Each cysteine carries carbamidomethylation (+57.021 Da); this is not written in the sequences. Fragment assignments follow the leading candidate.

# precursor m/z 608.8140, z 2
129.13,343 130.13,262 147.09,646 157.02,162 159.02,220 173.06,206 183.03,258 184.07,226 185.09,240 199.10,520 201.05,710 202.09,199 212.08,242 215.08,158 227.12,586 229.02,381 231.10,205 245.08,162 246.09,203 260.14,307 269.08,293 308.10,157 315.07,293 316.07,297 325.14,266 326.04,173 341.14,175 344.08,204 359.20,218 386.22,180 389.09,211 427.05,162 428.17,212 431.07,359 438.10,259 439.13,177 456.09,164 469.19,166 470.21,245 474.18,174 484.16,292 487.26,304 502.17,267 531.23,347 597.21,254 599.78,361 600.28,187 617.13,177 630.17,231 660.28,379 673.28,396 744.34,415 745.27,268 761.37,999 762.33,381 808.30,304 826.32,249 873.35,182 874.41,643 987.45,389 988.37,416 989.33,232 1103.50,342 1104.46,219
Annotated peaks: 147.09 = y1, 246.09 = y2, 359.20 = y3, 487.26 = y4, 673.28 = y5, 744.34 = y6, 873.35 = y7, 988.37 = y8, 1103.50 = y9, 229.02 = b2, 344.08 = b3, 341.14 = y3-H2O, 469.19 = y4-H2O, 470.21 = y4-NH3, 201.05 = a2, 316.07 = a3, 599.78 = precursor-H2O++, 159.02 = W immonium, 989.33 = y8 iso1, 1104.46 = y9 iso1
Putative peptide: IDDEAWQIVK - 99%
Elemental formula: C55H85N13O18; Theoretical neutral mass: 1215.6136 Da; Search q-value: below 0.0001; Protein match: Transcription termination/antitermination protein NusG (nusG, Q119S5); Organism: Trichodesmium erythraeum

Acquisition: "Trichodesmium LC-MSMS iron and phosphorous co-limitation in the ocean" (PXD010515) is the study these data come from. In terms of species, the sample is from Trichodesmium erythraeum IMS101. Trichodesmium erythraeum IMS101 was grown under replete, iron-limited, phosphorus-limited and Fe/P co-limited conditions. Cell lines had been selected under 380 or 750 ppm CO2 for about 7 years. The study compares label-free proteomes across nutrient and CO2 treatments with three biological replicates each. Digestion was done with trypsin. The mass spectrometer used for acquisition was Orbitrap Fusion. Fragment masses are of low resolution, good to about 0.5 m/z.